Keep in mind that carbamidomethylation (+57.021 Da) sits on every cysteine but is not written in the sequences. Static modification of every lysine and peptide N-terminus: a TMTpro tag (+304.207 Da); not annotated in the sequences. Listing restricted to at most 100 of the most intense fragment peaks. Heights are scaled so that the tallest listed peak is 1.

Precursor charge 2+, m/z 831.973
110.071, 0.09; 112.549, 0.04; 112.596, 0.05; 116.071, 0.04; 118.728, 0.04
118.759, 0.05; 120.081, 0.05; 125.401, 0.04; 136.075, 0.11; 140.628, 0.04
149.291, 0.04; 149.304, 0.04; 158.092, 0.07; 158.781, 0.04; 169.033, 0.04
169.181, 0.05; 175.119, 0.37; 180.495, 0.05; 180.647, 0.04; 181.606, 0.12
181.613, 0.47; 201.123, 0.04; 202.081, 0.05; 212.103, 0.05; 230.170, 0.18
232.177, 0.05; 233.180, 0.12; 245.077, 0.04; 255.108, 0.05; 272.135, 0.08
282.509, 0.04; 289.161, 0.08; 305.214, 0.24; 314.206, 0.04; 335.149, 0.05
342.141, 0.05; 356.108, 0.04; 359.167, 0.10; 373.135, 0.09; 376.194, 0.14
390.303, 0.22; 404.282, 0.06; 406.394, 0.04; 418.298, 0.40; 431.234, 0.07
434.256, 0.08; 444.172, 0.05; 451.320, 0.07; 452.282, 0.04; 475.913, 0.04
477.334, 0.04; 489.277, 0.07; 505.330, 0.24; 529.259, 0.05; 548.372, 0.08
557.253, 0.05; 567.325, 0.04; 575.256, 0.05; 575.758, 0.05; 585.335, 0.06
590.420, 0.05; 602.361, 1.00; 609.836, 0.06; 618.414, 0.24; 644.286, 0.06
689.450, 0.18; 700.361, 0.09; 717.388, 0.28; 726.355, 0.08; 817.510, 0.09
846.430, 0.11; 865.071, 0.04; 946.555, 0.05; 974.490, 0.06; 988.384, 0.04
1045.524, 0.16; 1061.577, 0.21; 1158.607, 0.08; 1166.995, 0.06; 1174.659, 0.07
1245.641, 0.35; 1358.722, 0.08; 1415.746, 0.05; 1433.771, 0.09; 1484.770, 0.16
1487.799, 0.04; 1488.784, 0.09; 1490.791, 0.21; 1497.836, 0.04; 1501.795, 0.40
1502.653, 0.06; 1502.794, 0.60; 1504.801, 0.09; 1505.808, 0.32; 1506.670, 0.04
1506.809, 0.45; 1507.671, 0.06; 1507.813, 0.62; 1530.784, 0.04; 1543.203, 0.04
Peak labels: y(1) +R at 175.12, y(2) +N at 289.16, y(3) +S at 376.19, y(4) +I at 489.28, y(5) +L at 602.36, y(6) +D at 717.39, y(7) +E at 846.43, y(8) +Q at 974.49, y(9) +A at 1045.52, y(10) +L at 1158.61, y(11) +S at 1245.64, b(1) +L at 418.30, b(2) +S at 505.33, b(3) +L at 618.41, b(4) +A at 689.45, b(5) +Q at 817.51, b(6) +E at 946.56, b(7) +D at 1061.58, b(8) +L at 1174.66, y(1)-NH3 at 158.09, y(2)-NH3 at 272.14, y(3)-NH3 at 359.17, y(5)-NH3 at 585.34, y(6)-NH3 at 700.36, a(1) at 390.30, a(2) at 477.33, a(3) at 590.42, int. SL at 201.12, int. SN at 202.08, int. ED at 245.08, int. LIS at 314.21, int. QED at 373.14, int. AQED at 444.17, intact tag at 305.21
Best hit: LSLAQEDLISNR - 99%
Elemental formula: C65[13C]7H124N18[15N]2O24
Share of listed intensity explained: 45%
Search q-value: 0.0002
Protein: Early endosome antigen 1 (EEA1, Q15075)
Position in protein: 1056-1067
Species: Homo sapiens
Measured neutral mass: 1661.931 Da

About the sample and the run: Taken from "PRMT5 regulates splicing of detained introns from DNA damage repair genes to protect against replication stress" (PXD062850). Sample source (organism): Homo sapiens. Recorded for this sample: material: Merkel cell carcinoma cells. Digestion of the proteins employed trypsin. Data were collected with HCD fragmentation on Orbitrap Eclipse.